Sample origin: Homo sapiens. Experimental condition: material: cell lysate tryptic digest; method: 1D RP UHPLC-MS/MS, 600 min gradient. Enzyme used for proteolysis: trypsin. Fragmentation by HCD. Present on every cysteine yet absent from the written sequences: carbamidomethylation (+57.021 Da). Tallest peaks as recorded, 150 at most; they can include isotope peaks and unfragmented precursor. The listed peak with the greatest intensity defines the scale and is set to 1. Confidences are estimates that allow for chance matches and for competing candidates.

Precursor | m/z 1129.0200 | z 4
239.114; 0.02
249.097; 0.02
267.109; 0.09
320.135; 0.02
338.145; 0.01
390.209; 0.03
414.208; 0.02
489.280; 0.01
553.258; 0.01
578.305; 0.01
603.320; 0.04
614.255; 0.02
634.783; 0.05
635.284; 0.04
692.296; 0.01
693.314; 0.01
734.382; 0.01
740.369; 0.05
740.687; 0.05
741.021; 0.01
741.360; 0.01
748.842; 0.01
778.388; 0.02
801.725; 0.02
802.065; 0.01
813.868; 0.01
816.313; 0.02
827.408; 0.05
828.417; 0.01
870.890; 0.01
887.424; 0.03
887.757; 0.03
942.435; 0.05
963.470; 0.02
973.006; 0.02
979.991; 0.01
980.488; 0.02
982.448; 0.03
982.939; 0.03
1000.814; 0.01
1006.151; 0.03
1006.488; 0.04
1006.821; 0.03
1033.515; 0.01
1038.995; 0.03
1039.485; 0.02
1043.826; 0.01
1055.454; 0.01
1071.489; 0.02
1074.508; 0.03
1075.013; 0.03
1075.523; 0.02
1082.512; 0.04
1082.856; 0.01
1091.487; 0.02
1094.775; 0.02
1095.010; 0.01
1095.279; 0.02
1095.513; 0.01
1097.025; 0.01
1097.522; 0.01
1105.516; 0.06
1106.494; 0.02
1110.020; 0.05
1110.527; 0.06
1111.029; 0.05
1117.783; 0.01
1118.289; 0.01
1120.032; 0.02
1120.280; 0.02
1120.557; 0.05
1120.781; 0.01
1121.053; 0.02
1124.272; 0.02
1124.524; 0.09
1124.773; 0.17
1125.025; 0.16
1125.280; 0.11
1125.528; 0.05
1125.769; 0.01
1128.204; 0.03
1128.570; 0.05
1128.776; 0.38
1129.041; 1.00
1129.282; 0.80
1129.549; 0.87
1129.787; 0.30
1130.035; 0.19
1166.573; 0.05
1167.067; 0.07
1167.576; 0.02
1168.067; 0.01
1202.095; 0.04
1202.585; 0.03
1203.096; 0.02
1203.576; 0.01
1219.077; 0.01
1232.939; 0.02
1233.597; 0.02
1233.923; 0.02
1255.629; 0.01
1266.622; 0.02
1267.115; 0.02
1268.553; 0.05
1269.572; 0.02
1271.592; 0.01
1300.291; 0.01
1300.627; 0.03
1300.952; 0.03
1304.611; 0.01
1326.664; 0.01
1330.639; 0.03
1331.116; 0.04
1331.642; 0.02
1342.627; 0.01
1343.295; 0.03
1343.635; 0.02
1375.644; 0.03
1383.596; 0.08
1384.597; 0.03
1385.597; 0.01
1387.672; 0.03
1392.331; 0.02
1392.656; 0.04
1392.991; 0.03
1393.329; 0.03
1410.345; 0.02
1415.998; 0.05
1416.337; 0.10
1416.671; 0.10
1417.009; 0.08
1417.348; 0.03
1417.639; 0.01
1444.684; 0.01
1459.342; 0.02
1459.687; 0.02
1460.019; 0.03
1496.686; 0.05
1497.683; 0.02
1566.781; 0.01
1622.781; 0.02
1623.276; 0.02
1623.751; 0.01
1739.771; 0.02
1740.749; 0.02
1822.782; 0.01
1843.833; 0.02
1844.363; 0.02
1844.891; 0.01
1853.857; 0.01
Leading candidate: HEAFESDLAAHQDRVEQIAAIAQ[+0.9840]ELNELDYYDSHNVNTR (possible) / HEAFESDLAAHQDRVEQIAAIAQELN[+0.9840]ELDYYDSHNVNTR (possible)
The doubt is over which residue is modified.
Source protein: Alpha-actinin-4 (ACTN4, O43707)
Observed mass: 4512.051 Da
Explained peaks, taking the likeliest candidate: 239.114 (a2+) | 249.097 (b2-H2O+) | 267.109 (b2+) | 320.135 (b3-H2O+) | 338.145 (b3+) | 390.209 (y3+) | 414.208 (y7++) | 489.280 (y4+) | 553.258 (y9++) | 603.320 (y5+) | 614.255 (b5+) | 634.783 (y10++) | 635.284 (y10++ isotope) | 692.296 (y11++) | 740.369 (y6+) | 748.842 (y12++) | 801.725 (b22+++) | 802.065 (b22+++ isotope) | 816.313 (b7+) | 827.408 (y7+) | 828.417 (y7+ isotope) | 942.435 (y8+) | 963.470 (b26+++) | 982.448 (b17++) | 1038.995 (b18++) | 1071.489 (b10+) | 1074.508 (b19++) | 1075.013 (b19++ isotope) | 1075.523 (b19++ 2nd isotope) | 1082.512 (b29+++) | 1091.487 (y18++) | 1105.516 (y9+) | 1110.020 (b20++) | 1110.527 (b20++ isotope) | 1111.029 (b20++ 2nd isotope) | 1124.524 (precursor-H2O++++) | 1124.773 (precursor-NH3++++) | 1125.025 (precursor-NH3++++ isotope) | 1125.280 (precursor-NH3++++ 2nd isotope) | 1125.528 (precursor-NH3++++ 3rd isotope) | 1166.573 (b21++) | 1167.067 (b21++ isotope) | 1167.576 (b21++ 2nd isotope) | 1202.095 (b22++) | 1219.077 (y21++) | 1266.622 (b23++) | 1267.115 (b23++ isotope) | 1268.553 (y10+) | 1271.592 (y33+++) | 1300.627 (y34+++) | 1300.952 (y34+++ isotope) | 1330.639 (y23-H2O++) | 1331.116 (b24++) | 1383.596 (y11+) | 1384.597 (y11+ isotope) | 1385.597 (y11+ 2nd isotope) | 1387.672 (b25++) | 1444.684 (b26++) | 1459.342 (y38+++) | 1459.687 (y38+++ isotope) | 1460.019 (y38+++ 2nd isotope) | 1496.686 (y12+) | 1497.683 (y12+ isotope) | 1739.771 (y14+) | 1843.833 (b32++)